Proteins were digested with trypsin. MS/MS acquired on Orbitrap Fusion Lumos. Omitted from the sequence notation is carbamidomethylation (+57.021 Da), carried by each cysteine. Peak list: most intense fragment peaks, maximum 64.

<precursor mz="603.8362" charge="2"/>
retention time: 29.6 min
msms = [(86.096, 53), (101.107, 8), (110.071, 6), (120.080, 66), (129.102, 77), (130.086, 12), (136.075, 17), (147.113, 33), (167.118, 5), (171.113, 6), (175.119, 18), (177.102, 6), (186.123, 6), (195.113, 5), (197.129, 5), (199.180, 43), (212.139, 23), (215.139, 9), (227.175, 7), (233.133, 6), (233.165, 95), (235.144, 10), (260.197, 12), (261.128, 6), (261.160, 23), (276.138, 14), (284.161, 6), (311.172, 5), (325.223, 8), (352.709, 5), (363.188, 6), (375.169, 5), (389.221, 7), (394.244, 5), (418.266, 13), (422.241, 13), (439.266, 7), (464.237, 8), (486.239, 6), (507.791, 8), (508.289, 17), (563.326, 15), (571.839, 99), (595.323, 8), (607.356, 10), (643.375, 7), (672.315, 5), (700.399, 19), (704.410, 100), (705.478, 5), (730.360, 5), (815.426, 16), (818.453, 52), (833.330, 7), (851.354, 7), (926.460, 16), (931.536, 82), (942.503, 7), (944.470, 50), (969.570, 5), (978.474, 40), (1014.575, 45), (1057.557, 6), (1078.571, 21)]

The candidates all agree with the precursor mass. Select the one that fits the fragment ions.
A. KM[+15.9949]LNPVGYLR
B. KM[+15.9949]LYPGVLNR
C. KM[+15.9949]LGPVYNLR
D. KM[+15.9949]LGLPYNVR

A, peptide KM[+15.9949]LNPVGYLR.

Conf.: 0.99
Fragment annotation:
y1+ 175.12
y4+ 508.29
y5+ 607.36
y6+ 704.41
y6++ 352.71
y7+ 818.45
y8+ 931.54
y9+ 1078.57
b2+ 276.14
b3+ 389.22
y9-CH4SO+ 1014.58
b2-CH4SO+ 212.14
b3-CH4SO+ 325.22
b4-CH4SO+ 439.27
b4-NH3+ 486.24
a1+ 101.11
precursor-CH4SO++ 571.84
precursor-NH3++ 595.32
NPV internal 311.17
M[+15.9949]LN internal 375.17
imm(L/I) 86.10
imm(Y) 136.08